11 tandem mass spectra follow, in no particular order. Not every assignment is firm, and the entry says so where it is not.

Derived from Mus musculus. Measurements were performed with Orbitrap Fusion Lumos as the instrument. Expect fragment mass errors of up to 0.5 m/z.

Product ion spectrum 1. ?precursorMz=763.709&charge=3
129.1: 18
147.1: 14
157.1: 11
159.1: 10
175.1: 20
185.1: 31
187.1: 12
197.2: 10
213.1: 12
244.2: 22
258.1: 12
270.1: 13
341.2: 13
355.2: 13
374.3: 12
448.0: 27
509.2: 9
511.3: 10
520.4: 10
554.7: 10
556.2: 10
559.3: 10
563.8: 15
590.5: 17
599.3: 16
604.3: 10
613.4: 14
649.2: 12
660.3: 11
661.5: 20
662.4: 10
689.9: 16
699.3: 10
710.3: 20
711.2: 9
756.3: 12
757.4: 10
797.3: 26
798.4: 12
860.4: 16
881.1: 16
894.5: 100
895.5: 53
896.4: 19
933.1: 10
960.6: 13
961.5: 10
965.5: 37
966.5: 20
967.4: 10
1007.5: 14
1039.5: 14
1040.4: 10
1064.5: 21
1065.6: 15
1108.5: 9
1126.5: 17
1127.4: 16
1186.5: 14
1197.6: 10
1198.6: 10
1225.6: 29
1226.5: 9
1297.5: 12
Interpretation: unknown

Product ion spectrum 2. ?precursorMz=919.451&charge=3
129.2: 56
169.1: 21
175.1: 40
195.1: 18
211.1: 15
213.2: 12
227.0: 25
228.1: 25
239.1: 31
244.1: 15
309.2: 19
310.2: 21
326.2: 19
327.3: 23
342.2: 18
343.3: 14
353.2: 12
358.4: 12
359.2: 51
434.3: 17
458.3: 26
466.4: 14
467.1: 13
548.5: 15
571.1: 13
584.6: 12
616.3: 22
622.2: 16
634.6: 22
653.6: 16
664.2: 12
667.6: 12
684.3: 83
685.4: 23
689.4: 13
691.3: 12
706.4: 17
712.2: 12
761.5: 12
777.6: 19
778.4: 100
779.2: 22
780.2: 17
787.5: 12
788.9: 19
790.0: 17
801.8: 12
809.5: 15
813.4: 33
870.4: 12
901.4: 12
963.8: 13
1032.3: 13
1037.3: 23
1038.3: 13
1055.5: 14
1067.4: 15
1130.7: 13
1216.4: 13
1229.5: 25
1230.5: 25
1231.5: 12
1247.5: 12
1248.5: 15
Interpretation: no peptide assigned

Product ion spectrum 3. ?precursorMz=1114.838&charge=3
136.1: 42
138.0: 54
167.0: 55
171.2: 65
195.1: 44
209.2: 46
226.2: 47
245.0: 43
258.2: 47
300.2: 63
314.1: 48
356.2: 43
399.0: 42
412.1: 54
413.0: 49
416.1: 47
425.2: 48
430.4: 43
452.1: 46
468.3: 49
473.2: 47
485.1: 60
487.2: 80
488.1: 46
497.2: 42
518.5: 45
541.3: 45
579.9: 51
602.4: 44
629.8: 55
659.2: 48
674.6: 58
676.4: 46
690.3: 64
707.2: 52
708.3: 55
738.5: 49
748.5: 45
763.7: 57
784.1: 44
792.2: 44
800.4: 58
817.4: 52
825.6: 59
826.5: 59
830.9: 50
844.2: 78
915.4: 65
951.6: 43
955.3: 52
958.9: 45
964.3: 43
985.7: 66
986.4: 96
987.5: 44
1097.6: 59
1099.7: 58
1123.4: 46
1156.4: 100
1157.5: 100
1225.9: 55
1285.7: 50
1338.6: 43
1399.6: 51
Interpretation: unassigned

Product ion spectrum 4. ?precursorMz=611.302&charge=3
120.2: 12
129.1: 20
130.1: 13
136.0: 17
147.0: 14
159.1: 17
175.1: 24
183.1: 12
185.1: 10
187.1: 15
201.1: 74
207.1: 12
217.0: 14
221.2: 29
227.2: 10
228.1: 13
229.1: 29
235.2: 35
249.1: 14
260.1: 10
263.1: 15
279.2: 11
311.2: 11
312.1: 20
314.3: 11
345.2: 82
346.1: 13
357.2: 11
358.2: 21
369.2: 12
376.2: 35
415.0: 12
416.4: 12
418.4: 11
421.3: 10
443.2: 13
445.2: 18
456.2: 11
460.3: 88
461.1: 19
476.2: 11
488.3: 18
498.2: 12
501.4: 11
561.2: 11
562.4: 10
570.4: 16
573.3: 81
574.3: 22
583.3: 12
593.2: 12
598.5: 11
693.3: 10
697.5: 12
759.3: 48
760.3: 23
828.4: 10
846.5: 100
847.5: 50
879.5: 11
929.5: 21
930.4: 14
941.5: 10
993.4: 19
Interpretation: unassigned

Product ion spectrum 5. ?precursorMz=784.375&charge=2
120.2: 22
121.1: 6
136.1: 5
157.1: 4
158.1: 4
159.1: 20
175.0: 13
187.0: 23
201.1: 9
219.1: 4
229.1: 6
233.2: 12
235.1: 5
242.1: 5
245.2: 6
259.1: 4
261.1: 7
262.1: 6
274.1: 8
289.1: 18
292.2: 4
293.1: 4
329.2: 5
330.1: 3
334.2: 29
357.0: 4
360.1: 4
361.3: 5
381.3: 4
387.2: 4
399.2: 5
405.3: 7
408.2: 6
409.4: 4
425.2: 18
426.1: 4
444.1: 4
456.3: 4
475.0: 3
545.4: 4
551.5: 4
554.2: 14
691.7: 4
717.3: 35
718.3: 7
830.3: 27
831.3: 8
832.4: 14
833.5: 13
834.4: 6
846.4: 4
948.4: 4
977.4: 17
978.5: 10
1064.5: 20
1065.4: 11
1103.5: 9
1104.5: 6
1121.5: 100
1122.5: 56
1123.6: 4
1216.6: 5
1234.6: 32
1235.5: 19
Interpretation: MEAVAAM(ox)SDAERLR via the M+2 peak
ID confidence: tentative, 50%
Lower-ranked matches: NFGRESSENKENR via the M+1 peak (speculative, 5%); another sequence or form (tentative, 45%)
Peak identities (top candidate):
y1	175.0
y3	444.1
y7	846.4
y9	1064.5
y11	1234.6
b2	261.1
y1-H2O	157.1
y1-NH3	158.1
y11-H2O	1216.6
a2	233.2
y9 13C	1065.4
y11 13C	1235.5

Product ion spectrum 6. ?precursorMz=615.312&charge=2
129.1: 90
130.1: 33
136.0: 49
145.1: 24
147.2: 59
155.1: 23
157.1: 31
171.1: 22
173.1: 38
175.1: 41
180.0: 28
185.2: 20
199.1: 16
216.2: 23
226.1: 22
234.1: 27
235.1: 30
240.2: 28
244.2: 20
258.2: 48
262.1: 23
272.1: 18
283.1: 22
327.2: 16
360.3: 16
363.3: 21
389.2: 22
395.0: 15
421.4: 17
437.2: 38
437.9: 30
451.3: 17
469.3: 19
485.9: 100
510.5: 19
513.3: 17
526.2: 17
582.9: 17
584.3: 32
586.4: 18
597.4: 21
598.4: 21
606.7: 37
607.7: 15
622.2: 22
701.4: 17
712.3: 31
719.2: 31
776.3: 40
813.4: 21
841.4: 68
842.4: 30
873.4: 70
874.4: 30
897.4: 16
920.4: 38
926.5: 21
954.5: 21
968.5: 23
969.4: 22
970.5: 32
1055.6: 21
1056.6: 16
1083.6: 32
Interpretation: TASPPGPPQYSK
ID confidence: good, 90%
Lower-ranked matches: none found
Peak identities:
y1	147.2
y2	234.1
y5	622.2
y6	719.2
y6^2	360.3
y7	776.3
y8	873.4
y8^2	437.2
y9	970.5
y9^2	485.9
b2	173.1
b11	1083.6
y1-H2O	129.1
y6-H2O	701.4
b2-H2O	155.1
a2	145.1
a10	968.5
precursor-H2O^2	606.7
immonium Y	136.0
y8 13C	874.4

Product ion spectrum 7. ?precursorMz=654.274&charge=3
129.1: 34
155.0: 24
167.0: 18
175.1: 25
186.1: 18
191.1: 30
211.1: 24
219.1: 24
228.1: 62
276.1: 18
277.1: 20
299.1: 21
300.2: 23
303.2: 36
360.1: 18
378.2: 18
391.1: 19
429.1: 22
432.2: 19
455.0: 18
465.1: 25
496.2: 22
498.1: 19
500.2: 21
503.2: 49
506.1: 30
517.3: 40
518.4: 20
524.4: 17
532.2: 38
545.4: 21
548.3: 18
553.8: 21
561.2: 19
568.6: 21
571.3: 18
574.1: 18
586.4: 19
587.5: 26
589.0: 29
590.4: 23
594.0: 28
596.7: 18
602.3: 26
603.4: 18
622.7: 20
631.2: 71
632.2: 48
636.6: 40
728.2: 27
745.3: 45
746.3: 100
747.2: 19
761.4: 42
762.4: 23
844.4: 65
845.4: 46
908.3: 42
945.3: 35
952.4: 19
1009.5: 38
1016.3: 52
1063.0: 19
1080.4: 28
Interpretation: M(ox)AGTM(ox)ETSEM(ox)VNGAAEQR
ID confidence: firm, 99%
Lower-ranked matches: none found
Peak identities:
y1	175.1
y2	303.2
y3	432.2
y4	503.2
y6	631.2
y7	745.3
y8	844.4
y10^2	561.2
b2	219.1
b3	276.1
b9-H2O	952.4
a2	191.1
y9^2 or a5	496.2

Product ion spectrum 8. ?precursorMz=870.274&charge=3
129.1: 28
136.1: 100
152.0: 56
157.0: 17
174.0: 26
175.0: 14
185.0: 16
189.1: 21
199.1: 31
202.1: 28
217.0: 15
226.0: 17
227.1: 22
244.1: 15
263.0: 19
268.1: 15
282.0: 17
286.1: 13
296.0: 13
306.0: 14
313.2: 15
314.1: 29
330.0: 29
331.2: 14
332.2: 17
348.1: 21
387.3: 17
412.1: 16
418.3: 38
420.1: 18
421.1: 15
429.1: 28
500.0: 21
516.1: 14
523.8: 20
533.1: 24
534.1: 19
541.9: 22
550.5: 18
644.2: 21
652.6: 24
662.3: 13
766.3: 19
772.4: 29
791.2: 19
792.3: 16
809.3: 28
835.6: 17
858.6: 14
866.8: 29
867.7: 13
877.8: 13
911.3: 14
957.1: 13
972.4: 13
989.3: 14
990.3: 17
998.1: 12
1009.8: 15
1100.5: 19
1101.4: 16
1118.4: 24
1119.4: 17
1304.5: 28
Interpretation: no peptide assigned

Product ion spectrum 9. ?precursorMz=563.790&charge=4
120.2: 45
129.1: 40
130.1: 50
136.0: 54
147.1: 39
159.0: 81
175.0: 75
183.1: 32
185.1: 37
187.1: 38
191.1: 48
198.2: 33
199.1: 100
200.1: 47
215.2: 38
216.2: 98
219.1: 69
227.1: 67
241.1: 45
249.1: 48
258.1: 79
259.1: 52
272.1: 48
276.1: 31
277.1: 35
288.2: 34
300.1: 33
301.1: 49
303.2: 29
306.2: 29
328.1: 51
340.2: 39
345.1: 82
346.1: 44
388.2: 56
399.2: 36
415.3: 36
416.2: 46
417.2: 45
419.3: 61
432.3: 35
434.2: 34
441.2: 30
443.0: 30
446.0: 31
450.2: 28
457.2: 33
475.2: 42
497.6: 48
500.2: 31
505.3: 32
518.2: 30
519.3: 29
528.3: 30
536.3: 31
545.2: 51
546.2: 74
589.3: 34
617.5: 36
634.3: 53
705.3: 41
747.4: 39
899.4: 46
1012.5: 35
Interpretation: TGGFAARGEGISQVRFGNQNGK via the M+1 peak
ID confidence: good, 85%
Lower-ranked matches: another sequence or form (speculative, 15%)
Peak identities:
y1	147.1
y12^3	450.2
b2	159.0
b3	216.2
b5	434.2
b6	505.3
immonium F	120.2

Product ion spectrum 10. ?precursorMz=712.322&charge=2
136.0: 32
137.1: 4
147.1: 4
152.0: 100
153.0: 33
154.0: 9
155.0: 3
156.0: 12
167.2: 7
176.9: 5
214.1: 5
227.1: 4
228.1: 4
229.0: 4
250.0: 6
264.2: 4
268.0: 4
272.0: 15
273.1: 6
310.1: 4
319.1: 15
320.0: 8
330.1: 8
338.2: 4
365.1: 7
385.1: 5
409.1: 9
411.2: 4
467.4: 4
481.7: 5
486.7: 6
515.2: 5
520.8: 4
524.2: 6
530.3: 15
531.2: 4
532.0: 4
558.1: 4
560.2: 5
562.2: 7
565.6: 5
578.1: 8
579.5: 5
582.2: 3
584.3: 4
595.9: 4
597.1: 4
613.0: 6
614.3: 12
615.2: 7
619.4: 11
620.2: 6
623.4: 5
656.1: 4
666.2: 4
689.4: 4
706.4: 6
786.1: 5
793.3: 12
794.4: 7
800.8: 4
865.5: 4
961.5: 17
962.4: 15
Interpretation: (-nh3)-QSS(ph)PPASSPIHPR
ID confidence: tentative, 60%
Lower-ranked matches: (-nh3)-QS(ph)SPPASSPIHPR (tentative, 40%)
Positional isomers that this scan does not fully resolve.
Peak identities (top candidate):
y2	272.0
y3	409.1
y5	619.4
y6	706.4
y7	793.3
y9	961.5
b5	560.2
y6-NH3	689.4
b3-H3PO4	268.0
b4-H3PO4	365.1
b7-H3PO4	620.2
a5	532.0
y7 13C	794.4

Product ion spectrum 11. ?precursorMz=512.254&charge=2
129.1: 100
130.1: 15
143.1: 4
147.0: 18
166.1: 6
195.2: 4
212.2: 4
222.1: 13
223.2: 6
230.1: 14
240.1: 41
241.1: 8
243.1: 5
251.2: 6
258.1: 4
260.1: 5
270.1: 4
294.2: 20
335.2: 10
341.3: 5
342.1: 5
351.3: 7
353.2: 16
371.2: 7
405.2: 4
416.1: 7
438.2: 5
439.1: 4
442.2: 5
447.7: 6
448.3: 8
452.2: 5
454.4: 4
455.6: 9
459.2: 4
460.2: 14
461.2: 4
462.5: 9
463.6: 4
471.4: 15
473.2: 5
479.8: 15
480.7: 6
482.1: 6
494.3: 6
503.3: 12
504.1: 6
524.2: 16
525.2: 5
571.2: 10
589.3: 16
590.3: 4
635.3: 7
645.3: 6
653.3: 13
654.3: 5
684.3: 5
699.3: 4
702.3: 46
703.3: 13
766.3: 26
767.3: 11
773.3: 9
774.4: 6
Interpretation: EKLETEM(ox)K
ID confidence: firm, 99%
Lower-ranked matches: none found
Peak identities:
y1	147.0
y2	294.2
y4	524.2
y5	653.3
y6	766.3
b2	258.1
b3	371.2
y1-H2O	129.1
y3-H2O	405.2
y5-H2O	635.3
b2-H2O	240.1
b3-H2O	353.2
a2	230.1
a6	702.3
precursor-H2O^2	503.3
y4 13C	525.2
y5 13C	654.3
y6 13C	767.3